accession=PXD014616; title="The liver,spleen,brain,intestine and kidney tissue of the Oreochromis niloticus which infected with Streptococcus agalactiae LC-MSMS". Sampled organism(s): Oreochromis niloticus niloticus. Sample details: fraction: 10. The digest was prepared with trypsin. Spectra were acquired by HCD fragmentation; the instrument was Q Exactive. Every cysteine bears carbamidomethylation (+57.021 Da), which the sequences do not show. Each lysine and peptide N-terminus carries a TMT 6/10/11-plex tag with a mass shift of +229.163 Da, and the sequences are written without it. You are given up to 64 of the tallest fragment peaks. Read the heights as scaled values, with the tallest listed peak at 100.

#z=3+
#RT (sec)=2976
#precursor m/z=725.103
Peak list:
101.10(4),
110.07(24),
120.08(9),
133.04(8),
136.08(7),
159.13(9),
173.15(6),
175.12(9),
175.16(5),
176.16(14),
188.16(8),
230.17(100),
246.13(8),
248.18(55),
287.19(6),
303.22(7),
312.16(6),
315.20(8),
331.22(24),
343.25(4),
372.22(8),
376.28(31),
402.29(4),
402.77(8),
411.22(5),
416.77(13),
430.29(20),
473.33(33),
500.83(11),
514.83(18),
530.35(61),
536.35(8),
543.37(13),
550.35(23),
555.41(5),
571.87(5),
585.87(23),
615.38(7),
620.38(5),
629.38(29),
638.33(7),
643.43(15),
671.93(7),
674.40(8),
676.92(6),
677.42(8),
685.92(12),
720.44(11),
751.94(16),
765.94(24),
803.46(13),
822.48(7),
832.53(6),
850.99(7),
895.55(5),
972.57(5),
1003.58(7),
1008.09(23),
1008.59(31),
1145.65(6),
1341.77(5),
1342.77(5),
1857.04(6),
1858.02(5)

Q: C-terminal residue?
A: K (lysine).

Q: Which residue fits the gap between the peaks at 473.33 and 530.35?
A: The residue matching the gap of 57.02 is glycine (G), residue mass 57.02.

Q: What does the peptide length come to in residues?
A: Residue count: 15.

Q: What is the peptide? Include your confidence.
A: TSGKPVAASLCIGPK
Est. probability: 99%

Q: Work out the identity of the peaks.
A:
immonium C(cam) 133.04
whole tag 230.17
a(1) 303.22
b(1) 331.22
y(1) 376.28
b(4)++ 416.77
y(2) 473.33
b(6)++ 514.83
y(3) 530.35
b(7)++ 550.35
b(8)++ 585.87
b(9)-H2O++ 620.38
b(9)++ 629.38
y(4) 643.43
b(10)-H2O++ 676.92
b(10)-H2O++ M+1 677.42
b(10)++ 685.92
b(11)++ 765.94
y(5) 803.46
b(12)++ 822.48
b(4) 832.53
b(13)++ 850.99
y(7) 1003.58
y(9) 1145.65
y(11) 1341.77
y(11) M+1 1342.77

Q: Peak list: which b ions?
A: b1, b4, b6, b7, b8, b9, b10, b11, b12 and b13.

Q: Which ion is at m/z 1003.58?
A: At m/z 1003.58: y(7), corresponding to the last 7 residues (SLCIGPK), charge 1+.

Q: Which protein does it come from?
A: Betaine--homocysteine S-methyltransferase 1 (LOC100705436, I3KAP1), residues 169 to 183.

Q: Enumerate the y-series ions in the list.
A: y1, y2, y3, y4, y5, y7, y9 and y11.